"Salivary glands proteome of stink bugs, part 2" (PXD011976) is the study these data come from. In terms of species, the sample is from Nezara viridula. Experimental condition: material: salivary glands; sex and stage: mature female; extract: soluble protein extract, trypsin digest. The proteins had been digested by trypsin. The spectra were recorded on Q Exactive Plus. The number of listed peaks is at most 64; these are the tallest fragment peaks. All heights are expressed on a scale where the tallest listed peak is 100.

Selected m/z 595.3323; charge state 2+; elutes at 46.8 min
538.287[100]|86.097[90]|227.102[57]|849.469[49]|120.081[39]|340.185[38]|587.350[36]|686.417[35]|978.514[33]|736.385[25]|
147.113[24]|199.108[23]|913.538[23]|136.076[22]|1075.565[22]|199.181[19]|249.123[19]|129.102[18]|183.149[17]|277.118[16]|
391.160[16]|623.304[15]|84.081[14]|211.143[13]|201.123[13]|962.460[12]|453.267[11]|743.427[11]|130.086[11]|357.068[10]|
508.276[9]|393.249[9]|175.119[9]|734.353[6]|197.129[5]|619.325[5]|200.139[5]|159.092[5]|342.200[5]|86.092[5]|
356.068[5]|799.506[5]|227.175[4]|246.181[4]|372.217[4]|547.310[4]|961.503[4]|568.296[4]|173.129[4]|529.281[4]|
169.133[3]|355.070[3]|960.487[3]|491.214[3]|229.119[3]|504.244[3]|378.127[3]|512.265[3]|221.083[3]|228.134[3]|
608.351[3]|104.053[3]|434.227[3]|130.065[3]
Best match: IPELIDDFVK selected as M+1 (prob. 90%)
Modified residues: none
Formula: C56H89N11O17
Intensity explained: 69%
Backbone bonds with an ion: 9 of 9
Precursor neutral mass: 1188.650 Da (M+1 peak)
Residues whose order the peaks leave open: none
Peaks accounted for:
y1	147.11
y2	246.18
y3	393.25
y4	508.28
y5	623.30
y6	736.39
y7	849.47
y8	978.51
y9	1075.57
y9 2+	538.29
b2	211.14
b3	340.19
b4	453.27
y1-H2O	129.10
y1-NH3	130.09
y9-H2O 2+	529.28
a2	183.15
int. PE-CO	199.11
int. LI-CO	199.18
int. ID-CO	201.12
int. PE	227.10
int. LI	227.18
int. ID	229.12
int. LID	342.20
int. DDF	378.13
int. IDDF	491.21
int. PELID	568.30
K-NH3 immonium	84.08
L/I immonium	86.10
F immonium	120.08
Probable second peptide in the scan: FENLVGELIR (2+), giving y1 175.12, b2 277.12, b3 391.16, b4 504.24, y5 587.35, y6 686.42, y7 799.51